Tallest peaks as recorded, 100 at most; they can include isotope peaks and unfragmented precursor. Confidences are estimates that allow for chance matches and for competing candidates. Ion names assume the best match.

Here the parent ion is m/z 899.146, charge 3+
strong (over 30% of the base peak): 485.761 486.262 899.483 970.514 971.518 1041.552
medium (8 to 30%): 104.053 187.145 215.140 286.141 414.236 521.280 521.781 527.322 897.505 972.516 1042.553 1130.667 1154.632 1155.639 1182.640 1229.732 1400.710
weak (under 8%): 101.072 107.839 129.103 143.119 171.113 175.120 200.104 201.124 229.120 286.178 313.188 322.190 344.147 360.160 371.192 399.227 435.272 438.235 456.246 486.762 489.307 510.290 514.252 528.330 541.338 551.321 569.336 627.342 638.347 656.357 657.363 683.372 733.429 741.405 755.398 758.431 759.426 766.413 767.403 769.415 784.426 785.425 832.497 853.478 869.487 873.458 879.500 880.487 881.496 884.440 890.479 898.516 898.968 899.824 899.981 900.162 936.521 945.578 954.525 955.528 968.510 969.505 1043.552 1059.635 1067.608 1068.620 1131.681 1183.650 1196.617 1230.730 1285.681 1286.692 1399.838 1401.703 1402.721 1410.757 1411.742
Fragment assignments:
175.120  y1 +R
322.190  y2 +F
435.272  y3 +I
758.431  y6 +H[Oxidation]GL
873.458  y7 +D
970.514  y8 +P
485.761  y8++
1041.552  y9 +A
521.280  y9++
1154.632  y10 +L
1285.681  y11 +M
1400.710  y12 +D
215.140  b2 +TL
286.178  b3 +A
414.236  b4 +Q
527.322  b5 +I
656.357  b6 +E
784.426  b7 +Q
897.505  b8 +L
954.525  b9 +G
1067.608  b10 +L
1182.640  b11 +D
1410.757  b13 +ID
741.405  y6-NH3
1196.617  y21-H2O++
510.290  b5-NH3
638.347  b6-H2O
766.413  b7-H2O
767.403  b7-NH3
879.500  b8-H2O
880.487  b8-NH3
936.521  b9-H2O
187.145  a2
143.119  int. LG-CO
171.113  int. LG
200.104  int. AQ
201.124  int. LD-CO
229.120  int. LD
286.141  int. GLD
313.188  int. LAQ
344.147  int. DID
360.160  int. IDM
371.192  int. QIE
399.227  int. LGLD
101.072  Q immonium
104.053  M immonium
486.262  y8++ isotope
486.762  y8++ 2nd isotope
521.781  y9++ isotope
528.330  b5 isotope
657.363  b6 isotope
785.425  b7 isotope
881.496  b8-NH3 isotope
898.516  b8 isotope
955.528  b9 isotope
971.518  y8 isotope
972.516  y8 2nd isotope
1042.553  y9 isotope
1043.552  y9 2nd isotope
1068.620  b10 isotope
1155.639  y10 isotope
1183.650  b11 isotope
1286.692  y11 isotope
1401.703  y12 isotope
Leading candidate: TLAQIEQLGLDIDMLAPDH[Oxidation]GLIFR - 99%
Modified residues: oxidation on H19
Molecular formula: C120H195N31O37S
Cleavages seen: 20 of 23
Precursor neutral mass: 2694.416 Da

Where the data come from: The study's record names Nitratidesulfovibrio vulgaris str. Hildenborough and Methanococcus maripaludis S2. Recorded for this sample: material: whole cells; medium: CCMA medium, anaerobic, 37 °C; time: stationary phase. Proteolysis was carried out with trypsin. Mass spectrometer: Orbitrap Exploris 480. Fragmentation method: HCD.